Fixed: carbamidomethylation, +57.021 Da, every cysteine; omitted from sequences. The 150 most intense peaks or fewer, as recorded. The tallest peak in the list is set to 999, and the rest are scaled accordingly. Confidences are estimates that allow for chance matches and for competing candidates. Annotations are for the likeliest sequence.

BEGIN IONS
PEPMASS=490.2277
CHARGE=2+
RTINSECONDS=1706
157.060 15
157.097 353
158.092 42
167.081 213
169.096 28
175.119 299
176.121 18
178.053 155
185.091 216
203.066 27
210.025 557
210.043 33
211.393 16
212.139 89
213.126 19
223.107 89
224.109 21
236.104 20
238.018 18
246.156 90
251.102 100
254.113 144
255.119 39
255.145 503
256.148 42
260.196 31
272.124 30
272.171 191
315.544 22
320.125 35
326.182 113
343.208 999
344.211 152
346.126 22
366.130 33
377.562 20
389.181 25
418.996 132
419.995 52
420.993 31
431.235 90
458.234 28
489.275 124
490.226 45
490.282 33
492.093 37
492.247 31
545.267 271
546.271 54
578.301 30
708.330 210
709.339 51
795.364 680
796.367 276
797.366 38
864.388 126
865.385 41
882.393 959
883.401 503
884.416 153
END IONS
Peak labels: 175.12 y1 +R, 272.17 y2 +P, 343.21 y3 +A, 458.23 y4 +D, 545.27 y5 +S, 708.33 y6 +Y, 795.36 y7 +S, 882.39 y8 +S, 185.09 b2 +PS, 272.12 b3 +S, 158.09 y1-17, 255.15 y2-17, 326.18 y3-17, 389.18 y7-18^2, 864.39 y8-18, 167.08 b2-18, 254.11 b3-18, 157.10 a2, 490.23 p^2, 169.10 int AP, 203.07 int SD, 223.11 int SY-28, 251.10 int SY, 366.13 int YSD, 176.12 y1 M+1, 224.11 int SY-28 M+1, 255.12 b3-18 M+1, 256.15 y2-17 M+1, 344.21 y3 M+1, 546.27 y5 M+1, 709.34 y6 M+1, 796.37 y7 M+1, 797.37 y7 M+2, 865.39 y8-18 M+1, 883.40 y8 M+1
Best match: PSSYSDAPR 99%
Intensity explained: 79% | Protein match: Polyglutamine-binding protein 1 (PQBP1, O60828) | Species: Homo sapiens | Observed mass: 978.441 Da | Residues whose order the peaks leave open: none

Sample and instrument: Sample: Homo sapiens. The sample: strain: HEK-293; material: cells; method: Q Exactive shotgun LC-MS/MS. These are HCD spectra.